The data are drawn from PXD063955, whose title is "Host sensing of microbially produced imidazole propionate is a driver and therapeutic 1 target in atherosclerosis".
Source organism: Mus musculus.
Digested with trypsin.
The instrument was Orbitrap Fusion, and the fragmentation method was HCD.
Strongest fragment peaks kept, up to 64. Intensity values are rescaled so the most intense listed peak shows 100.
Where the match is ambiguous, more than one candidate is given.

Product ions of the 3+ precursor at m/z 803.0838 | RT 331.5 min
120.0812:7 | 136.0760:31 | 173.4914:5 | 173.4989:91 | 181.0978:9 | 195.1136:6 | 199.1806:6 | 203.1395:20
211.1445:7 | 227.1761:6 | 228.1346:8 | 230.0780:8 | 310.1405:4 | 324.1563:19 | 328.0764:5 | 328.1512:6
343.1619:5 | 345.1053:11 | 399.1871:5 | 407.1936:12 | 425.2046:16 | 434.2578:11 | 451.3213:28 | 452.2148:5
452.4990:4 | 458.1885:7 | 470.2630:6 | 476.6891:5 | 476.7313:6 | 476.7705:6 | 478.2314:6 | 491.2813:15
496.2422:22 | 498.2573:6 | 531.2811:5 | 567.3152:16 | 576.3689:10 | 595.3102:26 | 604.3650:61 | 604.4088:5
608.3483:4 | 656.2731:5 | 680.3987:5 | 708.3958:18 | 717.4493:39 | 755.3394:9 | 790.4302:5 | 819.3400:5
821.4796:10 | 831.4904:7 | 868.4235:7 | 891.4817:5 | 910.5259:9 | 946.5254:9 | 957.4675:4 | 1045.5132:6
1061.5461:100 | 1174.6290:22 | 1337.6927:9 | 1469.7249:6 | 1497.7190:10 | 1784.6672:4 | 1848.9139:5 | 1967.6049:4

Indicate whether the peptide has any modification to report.
Reportable modification: yes; a TMTpro tag on the N-terminus and carbamidomethylation on C10.

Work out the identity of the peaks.
203.1395 y2
910.5259 y9
434.2578 b1
491.2813 b2
604.3650 b3
717.4493 b4
831.4904 b5
946.5254 b6
1061.5461 b7
1174.6290 b8
1337.6927 b9
1497.7190 b10
576.3689 a3
1469.7249 a10
195.1136 internal PP
199.1806 internal IL-CO
227.1761 internal IL
228.1346 internal LN
230.0780 internal ND
310.1405 internal PET-H2O
324.1563 internal PPE
328.1512 internal PET
343.1619 internal LND
345.1053 internal NDD
399.1871 internal PETA
425.2046 internal PPET
458.1885 internal LNDD
496.2422 internal PPETA
498.2573 internal PETAV
595.3102 internal PPETAV
136.0760 immonium Y

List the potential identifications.
[TMTpro]-EGILNDDIYC[Carbamidomethyl]PPETAVLLA
How sure: very strong

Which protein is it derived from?
Moesin (Msn, P26041), residues 108 to 126.

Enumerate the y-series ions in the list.
y2 and y9.

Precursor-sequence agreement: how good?
Calc. m/z 803.0844, error -0.7 ppm.